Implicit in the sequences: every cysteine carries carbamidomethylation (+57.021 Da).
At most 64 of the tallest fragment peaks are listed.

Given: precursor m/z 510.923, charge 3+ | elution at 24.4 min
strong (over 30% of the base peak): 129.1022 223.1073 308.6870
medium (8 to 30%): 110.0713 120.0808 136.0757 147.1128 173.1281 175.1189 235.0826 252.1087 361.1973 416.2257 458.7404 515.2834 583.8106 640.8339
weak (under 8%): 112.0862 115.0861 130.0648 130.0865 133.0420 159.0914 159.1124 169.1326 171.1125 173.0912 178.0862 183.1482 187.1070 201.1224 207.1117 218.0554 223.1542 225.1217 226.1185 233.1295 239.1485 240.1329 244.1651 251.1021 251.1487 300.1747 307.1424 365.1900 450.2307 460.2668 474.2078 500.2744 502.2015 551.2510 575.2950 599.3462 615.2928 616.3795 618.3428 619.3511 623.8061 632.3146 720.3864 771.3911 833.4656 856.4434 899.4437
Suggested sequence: SYNHLQGDVRWR
Match confidence: 0.99
PTMs: none
Calculated mass: 1529.7488 Da
Explained intensity: 65%
Bonds covered: 7 of 11
Observed mass: 1529.747 Da
Fragment ions: 175.1189 -> y1 | 361.1973 -> y2 | 308.6870 -> y4^2 | 458.7404 -> y7^2 | 515.2834 -> y8^2 | 583.8106 -> y9^2 | 640.8339 -> y10^2 | 251.1021 -> b2 | 502.2015 -> b4 | 615.2928 -> b5 | 500.2744 -> y3-NH3 | 599.3462 -> y4-NH3 | 300.1747 -> y4-NH3^2 | 771.3911 -> y6-NH3 | 899.4437 -> y7-NH3 | 450.2307 -> y7-NH3^2 | 575.2950 -> y9-NH3^2 | 632.3146 -> y10-NH3^2 | 223.1073 -> a2 | 474.2078 -> a4 | 223.1542 -> internal HL-CO | 251.1487 -> internal HL | 252.1087 -> internal NH | 365.1900 -> internal NHL | 110.0713 -> Imm-H | 112.0862 -> Imm-R-NH3 | 136.0757 -> Imm-Y | 159.0914 -> Imm-W

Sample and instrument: Experimental condition: run type: standard. The fragmentation method was HCD. The sample consists of synthetic peptides.